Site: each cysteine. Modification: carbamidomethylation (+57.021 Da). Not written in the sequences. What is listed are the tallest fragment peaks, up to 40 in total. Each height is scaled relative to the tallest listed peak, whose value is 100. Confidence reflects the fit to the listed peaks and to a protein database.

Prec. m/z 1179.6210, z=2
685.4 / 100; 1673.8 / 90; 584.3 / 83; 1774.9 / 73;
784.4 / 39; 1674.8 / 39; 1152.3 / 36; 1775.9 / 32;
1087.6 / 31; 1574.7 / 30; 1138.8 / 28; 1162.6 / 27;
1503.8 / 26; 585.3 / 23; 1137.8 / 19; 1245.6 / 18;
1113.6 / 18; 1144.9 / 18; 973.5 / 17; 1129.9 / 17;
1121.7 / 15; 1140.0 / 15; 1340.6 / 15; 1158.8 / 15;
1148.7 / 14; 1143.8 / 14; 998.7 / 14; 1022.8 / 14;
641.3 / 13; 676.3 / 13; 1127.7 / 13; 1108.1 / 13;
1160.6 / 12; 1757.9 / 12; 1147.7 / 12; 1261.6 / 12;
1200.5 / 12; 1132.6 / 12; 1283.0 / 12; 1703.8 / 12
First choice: AIPSIMEIYNLDDVVTPAQLR - very strong, 99%
Calculated monoisotopic mass: 2357.2301 Da
Error: -1.1 ppm
Matched intensity: 61%
Cleavages seen: 9 of 20
Order taken from the database: A1-I2, P3-I8, D13-V14, P17-R21
Peak annotations: 584.3 -> y5 | 685.4 -> y6 | 784.4 -> y7 | 998.7 -> y9 | 1087.6 -> y19++ | 1113.6 -> y10 | 1132.6 -> b10 | 1245.6 -> b11 | 1340.6 -> y12 | 1503.8 -> y13 | 1574.7 -> b14 | 1673.8 -> b15 | 1674.8 -> b15 isotope | 1757.9 -> b16-NH3 | 1774.9 -> b16 | 1775.9 -> b16 isotope

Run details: The protease here was trypsin. Precursors were fragmented using CID. MS2 resolution: low (0.5 m/z tolerance).